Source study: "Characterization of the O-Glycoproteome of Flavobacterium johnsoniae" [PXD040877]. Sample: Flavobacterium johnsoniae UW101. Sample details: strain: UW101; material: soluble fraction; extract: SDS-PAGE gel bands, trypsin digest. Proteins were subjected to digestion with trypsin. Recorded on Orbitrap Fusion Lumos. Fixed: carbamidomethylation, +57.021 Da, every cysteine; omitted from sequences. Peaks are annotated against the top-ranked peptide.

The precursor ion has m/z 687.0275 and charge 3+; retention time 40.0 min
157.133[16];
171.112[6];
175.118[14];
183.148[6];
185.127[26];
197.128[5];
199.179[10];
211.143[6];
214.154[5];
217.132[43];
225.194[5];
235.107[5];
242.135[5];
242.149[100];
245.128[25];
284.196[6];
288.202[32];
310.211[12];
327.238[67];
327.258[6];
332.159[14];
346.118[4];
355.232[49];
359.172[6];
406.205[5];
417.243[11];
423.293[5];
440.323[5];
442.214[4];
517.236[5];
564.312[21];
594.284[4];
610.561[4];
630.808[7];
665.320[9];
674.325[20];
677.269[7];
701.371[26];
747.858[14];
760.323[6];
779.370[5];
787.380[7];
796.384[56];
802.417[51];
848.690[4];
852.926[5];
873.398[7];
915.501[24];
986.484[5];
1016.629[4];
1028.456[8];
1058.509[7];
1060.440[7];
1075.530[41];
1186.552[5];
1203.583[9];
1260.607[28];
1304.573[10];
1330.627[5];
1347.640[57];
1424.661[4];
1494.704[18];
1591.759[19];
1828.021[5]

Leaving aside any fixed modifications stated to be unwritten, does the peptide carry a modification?
No modification to report.

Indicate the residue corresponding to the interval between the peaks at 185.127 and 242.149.
Subtraction gives 57.022, which matches the residue mass of glycine (G) (57.021).

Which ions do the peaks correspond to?
y1 = 175.118 | y2 = 288.202 | y3 = 417.243 | y4 = 564.312 | y5 = 701.371 | y6 = 802.417 | y7 = 915.501 | y8 = 1075.530 | y9 = 1203.583 | y10 = 1260.607 | y10^2 = 630.808 | y11 = 1347.640 | y11^2 = 674.325 | y12 = 1494.704 | y12^2 = 747.858 | y13 = 1591.759 | y13^2 = 796.384 | y14^2 = 852.926 | b2 = 185.127 | b3 = 242.149 | b4 = 355.232 | y8-17 = 1058.509 | y9-17 = 1186.552 | y11-18^2 = 665.320 | y13-18^2 = 787.380 | a2 = 157.133 | a3 = 214.154 | a4 = 327.238 | int. GL = 171.112 | int. IP-28 = 183.148 | int. IP = 211.143 | int. PF-28 = 217.132 | int. FS = 235.107 | int. PF = 245.128 | int. GLI = 284.196 | int. PFS = 332.159 | int. GQC = 346.118 | int. PFSGQ = 517.236 | int. PFSGQC = 677.269

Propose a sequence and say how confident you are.
IAGLIPFSGQCITHFEIR
How sure: almost certain

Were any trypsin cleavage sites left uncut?
None were missed.

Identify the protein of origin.
Peptidase family S9-like protein (Fjoh_2198, A5FHT5), residues 163 to 180.

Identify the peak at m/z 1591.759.
The identity of the m/z 1591.759 peak is y13: the last 13 residues (PFSGQCITHFEIR), charge 1+.

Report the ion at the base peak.
That peak, m/z 242.149, is b3: the first 3 residues (IAG), charge 1+.